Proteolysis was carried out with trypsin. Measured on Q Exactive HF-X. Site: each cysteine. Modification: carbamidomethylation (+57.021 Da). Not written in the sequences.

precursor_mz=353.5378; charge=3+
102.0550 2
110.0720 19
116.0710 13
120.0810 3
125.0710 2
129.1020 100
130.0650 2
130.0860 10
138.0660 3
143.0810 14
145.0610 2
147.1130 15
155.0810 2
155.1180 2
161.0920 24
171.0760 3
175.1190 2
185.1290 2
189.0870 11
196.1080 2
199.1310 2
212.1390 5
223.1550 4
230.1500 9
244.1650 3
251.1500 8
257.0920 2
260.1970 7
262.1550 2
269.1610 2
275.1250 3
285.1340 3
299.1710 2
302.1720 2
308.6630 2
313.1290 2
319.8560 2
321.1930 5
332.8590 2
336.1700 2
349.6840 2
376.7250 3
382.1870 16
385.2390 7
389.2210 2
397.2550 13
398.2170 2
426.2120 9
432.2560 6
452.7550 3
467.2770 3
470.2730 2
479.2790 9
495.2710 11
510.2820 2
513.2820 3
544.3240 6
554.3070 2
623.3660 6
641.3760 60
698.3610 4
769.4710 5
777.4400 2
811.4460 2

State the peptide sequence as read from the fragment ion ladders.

The precursor has m/z 353.5378 and charge 3+, which gives a neutral mass of 1057.592 Da.

y ladder, read from the C-terminal end, beginning with water plus a proton (19.018):
y1 147.1130: +128.0952 = K
y2 260.1970: +113.0840 = L/I
y3 397.2550: +137.0580 = H
y4 544.3240: +147.0690 = F
y5 641.3760: +97.0520 = P
y6 769.4710: +128.0950 = K
From the final y ion to the whole peptide (MH+): 289.13 = residues left unassigned

What the steps support is [289.13 Da]KPFHLK; they leave the rest open. L = Leu or Ile.

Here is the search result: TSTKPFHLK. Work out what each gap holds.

289.13 = TST (calculated 289.127)
The peptide's calculated mass is 1057.592 Da.

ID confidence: secure
Identified fragments: 129.1020 = y1-H2O+; 641.3760 = y5+; 161.0920 = a2+; 110.0720 = Imm-H; 382.1870 = int(PFH); 147.1130 = y1+; 397.2550 = y3+; 495.2710 = int(PFHL); 189.0870 = b2+; 130.0860 = y1-NH3+; 230.1500 = int(TK); 479.2790 = y8++; 251.1500 = int(HL); 260.1970 = y2+; 385.2390 = y6++; 544.3240 = y4+; 769.4710 = y6+; 321.1930 = y5++; 212.1390 = int(TK-H2O); 223.1550 = int(HL-CO); 285.1340 = int(FH); 171.0760 = b2-H2O+; 120.0810 = Imm-F; 376.7250 = y6-NH3++; 319.8560 = y8+++; 510.2820 = int(KPFH); 199.1310 = y3++; 470.2730 = y8-H2O++; 398.2170 = int(FHL)